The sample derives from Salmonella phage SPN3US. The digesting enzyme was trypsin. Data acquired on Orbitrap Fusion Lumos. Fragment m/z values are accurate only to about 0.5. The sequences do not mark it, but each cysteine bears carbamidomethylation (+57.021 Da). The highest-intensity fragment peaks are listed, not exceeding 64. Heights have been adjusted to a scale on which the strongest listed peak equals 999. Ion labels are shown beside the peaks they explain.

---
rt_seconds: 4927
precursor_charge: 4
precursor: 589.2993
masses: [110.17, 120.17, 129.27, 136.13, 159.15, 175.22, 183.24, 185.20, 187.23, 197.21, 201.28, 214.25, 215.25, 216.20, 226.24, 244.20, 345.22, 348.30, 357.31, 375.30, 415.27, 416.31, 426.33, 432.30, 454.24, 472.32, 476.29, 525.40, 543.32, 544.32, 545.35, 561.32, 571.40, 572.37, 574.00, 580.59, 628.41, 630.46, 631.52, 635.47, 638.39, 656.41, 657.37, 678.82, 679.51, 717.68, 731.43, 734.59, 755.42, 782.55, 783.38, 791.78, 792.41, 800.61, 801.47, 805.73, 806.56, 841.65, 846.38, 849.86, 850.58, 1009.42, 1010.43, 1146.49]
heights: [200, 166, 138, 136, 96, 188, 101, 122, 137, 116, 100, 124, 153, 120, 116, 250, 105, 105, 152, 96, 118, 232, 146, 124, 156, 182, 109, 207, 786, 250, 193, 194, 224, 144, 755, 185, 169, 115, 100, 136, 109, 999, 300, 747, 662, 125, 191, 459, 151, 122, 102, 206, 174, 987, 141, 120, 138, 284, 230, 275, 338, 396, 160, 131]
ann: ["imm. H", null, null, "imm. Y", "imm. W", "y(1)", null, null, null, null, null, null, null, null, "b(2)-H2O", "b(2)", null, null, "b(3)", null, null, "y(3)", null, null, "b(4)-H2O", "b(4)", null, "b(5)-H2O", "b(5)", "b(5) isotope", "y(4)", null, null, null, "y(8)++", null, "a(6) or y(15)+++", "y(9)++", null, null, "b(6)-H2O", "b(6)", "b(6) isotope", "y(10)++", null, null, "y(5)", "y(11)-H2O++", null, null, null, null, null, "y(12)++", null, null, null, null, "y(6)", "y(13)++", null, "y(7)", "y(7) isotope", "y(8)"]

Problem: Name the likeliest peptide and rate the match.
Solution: KDLDAIVNEPLHYDWEQLR
Reliability: firm, 99%

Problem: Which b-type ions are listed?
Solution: b2, b3, b4, b5 and b6.

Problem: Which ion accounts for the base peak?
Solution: Ion b(6) is the peak at m/z 656.41: the first 6 residues (KDLDAI), charge 1+.